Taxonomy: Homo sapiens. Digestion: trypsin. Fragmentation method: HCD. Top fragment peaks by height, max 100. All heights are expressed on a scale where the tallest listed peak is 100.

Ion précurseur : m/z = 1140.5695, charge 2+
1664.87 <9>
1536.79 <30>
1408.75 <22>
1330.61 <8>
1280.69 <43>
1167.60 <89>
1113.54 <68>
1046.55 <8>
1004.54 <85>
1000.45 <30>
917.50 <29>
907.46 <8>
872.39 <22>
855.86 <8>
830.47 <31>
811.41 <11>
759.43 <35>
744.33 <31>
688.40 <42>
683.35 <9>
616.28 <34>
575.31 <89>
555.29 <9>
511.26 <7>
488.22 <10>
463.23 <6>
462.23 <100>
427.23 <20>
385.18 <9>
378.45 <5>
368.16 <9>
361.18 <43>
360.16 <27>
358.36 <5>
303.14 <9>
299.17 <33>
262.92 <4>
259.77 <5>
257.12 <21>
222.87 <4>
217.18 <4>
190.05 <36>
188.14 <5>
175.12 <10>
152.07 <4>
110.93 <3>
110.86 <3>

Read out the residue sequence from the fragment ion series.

The 2+ precursor at m/z 1140.5695 corresponds to a neutral mass of 2279.124 Da.

y series, C-terminal end first, starting from the mass of water plus a proton (19.018):
y1 175.12: +156.10 = R
y? 361.18: +186.06 = perhaps W, or A + D, or E + G (order unknown)
y? 462.23: +101.05 = T
y? 575.31: +113.08 = L/I
y? 688.40: +113.09 = L/I
y? 759.43: +71.03 = A
y? 830.47: +71.04 = A
y? 917.50: +87.03 = S
y? 1004.54: +87.04 = S
y? 1167.60: +163.06 = Y
y? 1280.69: +113.09 = L/I
y? 1408.75: +128.06 = Q
y? 1536.79: +128.04 = Q
y? 1664.87: +128.08 = Q
Gap between the last y ion and the whole peptide (MH+): 615.26 = unidentified residues

With a proton (1.007) as the starting point, the b ladder from the N-terminus reads:
b1 190.05: +189.04 = M(+15.99) with the terminal +42.01
b2 303.14: +113.09 = L/I
b3 360.16: +57.02 = G
b4 488.22: +128.06 = Q
b5 616.28: +128.06 = Q
b6 744.33: +128.05 = Q
b7 872.39: +128.06 = Q
b8 1000.45: +128.06 = Q
b9 1113.54: +113.09 = L/I

Putting the steps together: [+42.0106]-M[+15.9949]LGQQQQQLYSSAALLT(186.06 Da)R. This is not a full sequence. L stands for leucine or isoleucine, which have the same mass.

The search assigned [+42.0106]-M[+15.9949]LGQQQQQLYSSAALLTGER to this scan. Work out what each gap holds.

- GE: calculated 186.064, observed 186.06
The peptide's calculated mass is 2279.122 Da.

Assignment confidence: confident
Ion assignments: 175.12 (y1), 361.18 (y3), 462.23 (y4), 575.31 (y5), 688.40 (y6), 759.43 (y7), 830.47 (y8), 917.50 (y9), 1004.54 (y10), 1167.60 (y11), 1280.69 (y12), 1408.75 (y13), 1536.79 (y14), 1664.87 (y15), 190.05 (b1), 303.14 (b2), 360.16 (b3), 488.22 (b4), 616.28 (b5), 744.33 (b6), 872.39 (b7), 1000.45 (b8), 1113.54 (b9), 257.12 (internal QQ), 299.17 (internal LGQ), 385.18 (internal QQQ), 427.23 (internal LGQQ)